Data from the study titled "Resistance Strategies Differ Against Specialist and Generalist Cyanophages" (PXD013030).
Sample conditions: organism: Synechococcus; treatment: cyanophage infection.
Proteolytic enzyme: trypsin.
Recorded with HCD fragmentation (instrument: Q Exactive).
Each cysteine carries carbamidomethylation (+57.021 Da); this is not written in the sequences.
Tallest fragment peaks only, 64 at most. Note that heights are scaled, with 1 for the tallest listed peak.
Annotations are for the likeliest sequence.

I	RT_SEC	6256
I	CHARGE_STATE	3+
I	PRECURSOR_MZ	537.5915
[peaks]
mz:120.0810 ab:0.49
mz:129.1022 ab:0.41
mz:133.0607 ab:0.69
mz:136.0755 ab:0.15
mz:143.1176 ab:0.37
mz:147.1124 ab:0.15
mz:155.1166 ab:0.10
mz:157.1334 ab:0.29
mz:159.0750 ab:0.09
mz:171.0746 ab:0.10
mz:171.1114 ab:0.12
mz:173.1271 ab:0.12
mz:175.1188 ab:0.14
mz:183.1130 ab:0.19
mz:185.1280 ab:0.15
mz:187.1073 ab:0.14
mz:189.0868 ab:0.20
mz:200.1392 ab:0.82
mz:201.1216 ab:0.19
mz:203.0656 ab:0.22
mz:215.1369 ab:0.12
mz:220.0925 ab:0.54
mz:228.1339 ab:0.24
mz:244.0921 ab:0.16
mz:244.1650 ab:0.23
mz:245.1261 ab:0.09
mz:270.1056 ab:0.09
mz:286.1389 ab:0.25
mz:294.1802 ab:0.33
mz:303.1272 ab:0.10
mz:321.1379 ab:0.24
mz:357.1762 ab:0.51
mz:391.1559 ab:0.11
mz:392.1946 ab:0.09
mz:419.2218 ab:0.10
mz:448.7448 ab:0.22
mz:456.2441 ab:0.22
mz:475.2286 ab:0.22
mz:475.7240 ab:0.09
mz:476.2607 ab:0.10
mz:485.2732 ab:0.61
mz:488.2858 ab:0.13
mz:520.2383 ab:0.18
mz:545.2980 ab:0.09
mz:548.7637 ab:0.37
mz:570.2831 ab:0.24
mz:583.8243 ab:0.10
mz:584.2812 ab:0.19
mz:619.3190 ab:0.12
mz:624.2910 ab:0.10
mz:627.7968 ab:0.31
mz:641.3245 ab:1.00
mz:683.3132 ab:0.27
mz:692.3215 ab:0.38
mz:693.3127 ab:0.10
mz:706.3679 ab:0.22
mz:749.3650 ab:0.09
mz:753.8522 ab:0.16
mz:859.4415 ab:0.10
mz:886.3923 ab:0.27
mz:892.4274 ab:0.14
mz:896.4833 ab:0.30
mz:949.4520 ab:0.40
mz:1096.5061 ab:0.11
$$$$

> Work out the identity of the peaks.
* 120.0810 = imm(F)
* 129.1022 = y1-H2O
* 147.1124 = y1
* 200.1392 = a2
* 228.1339 = b2
* 244.0921 = internal GGE
* 357.1762 = b3
* 475.2286 = y9^2
* 548.7637 = y10^2
* 584.2812 = y11^2
* 627.7968 = y12^2
* 683.3132 = y13-H2O^2
* 692.3215 = y13^2
* 706.3679 = y6
* 892.4274 = y8
* 949.4520 = y9

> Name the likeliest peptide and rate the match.
NLESAFGGESMANRK
Certainty: 99%

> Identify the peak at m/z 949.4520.
The peak at m/z 949.4520 is assigned to y9, which represents the last 9 residues (GGESMANRK), charge 1+.